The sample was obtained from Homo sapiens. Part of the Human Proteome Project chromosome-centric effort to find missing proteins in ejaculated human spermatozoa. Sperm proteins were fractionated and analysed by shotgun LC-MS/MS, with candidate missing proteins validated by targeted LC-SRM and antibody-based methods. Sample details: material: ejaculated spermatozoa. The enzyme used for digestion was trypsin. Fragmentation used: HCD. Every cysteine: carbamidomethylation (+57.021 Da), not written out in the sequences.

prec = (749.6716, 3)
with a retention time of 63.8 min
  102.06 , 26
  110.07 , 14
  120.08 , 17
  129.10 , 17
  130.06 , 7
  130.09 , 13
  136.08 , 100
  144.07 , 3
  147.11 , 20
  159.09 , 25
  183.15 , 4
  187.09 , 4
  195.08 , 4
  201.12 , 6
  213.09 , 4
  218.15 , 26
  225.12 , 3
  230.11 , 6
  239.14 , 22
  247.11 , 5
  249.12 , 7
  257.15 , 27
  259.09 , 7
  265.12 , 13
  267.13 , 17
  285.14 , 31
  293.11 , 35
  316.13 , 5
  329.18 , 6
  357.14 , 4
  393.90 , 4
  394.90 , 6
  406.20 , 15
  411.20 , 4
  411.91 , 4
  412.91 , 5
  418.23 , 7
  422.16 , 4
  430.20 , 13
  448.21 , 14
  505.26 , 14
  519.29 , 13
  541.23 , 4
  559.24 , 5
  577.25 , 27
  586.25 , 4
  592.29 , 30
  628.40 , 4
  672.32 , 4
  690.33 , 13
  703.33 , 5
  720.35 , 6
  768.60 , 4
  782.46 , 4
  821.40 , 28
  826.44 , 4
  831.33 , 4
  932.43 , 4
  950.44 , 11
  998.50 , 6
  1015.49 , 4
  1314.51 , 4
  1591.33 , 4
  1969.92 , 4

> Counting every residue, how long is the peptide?
Its length is 18 residues.

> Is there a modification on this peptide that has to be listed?
Yes, record acetylation on the N-terminus.

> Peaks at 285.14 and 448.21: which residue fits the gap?
The observed gap, 163.07, agrees with the residue mass of tyrosine (Y), 163.06.

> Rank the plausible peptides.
{"[+42.0106]-ELYELWEEYETQSSAEAK": "near certain, 99%"}

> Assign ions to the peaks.
136.08 = immonium Y | 293.11 = int(YE) | 285.14 = b2 | 592.29 = y6 | 821.40 = y8 | 257.15 = a2 | 577.25 = b4 | 218.15 = y2 | 102.06 = immonium E | 159.09 = immonium W | 147.11 = y1 | 129.10 = y1-H2O | 267.13 = b2-H2O | 406.20 = int(LYE) | 448.21 = b3 | 505.26 = y5 | 130.09 = y1-NH3 | 265.12 = int(YE-CO) | 430.20 = b3-H2O | 690.33 = b5 | 950.44 = y9 | 259.09 = int(EE) | 418.23 = y4 | 230.11 = int(TQ) | 720.35 = y7 | 329.18 = y3-H2O | 201.12 = y2-NH3 | 316.13 = int(WE) | 559.24 = b4-H2O | 703.33 = y7-NH3 | 932.43 = y9-H2O | 411.20 = y8 2+ | 144.07 = a1

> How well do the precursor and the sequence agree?
The calculated value is m/z 749.6707, and the resulting error is +1.2 ppm.

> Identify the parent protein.
5'-deoxynucleotidase HDDC2 (HDDC2, Q7Z4H3), residues 120 to 137.